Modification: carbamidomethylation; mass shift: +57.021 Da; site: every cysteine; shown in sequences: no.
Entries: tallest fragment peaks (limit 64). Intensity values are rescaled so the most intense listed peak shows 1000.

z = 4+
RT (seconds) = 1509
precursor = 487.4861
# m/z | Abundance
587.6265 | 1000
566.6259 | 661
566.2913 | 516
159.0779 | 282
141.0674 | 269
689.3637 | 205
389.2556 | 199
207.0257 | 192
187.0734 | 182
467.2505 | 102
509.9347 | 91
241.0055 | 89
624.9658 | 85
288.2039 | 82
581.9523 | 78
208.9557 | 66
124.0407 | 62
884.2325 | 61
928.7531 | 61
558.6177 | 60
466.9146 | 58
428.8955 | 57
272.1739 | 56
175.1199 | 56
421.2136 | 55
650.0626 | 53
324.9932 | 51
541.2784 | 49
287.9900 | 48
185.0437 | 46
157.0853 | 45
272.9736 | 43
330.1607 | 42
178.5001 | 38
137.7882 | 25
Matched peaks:
175.12 → y1 +R
288.20 → y2 +I
389.26 → y3 +T
689.36 → y6 +DNA
466.91 → y12+++
558.62 → y14+++ +M(+15.99)Q
587.63 → y15+++ +S
187.07 → b2 +GE
159.08 → a2
Proposed peptides:
1. GESM(+15.99)QPNRRADDNATIR [0.90]
Chemical formula: C75H127N29O30S; Precursor mass error: +6.6 ppm; Explained intensity: 42%; Cleavages seen: 7 of 16; Source protein: Eukaryotic translation initiation factor 3 subunit G (EIF3G, O75821); Taxon: Homo sapiens

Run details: The biological source of the sample is Homo sapiens. Protease: trypsin. Fragmentation technique: HCD.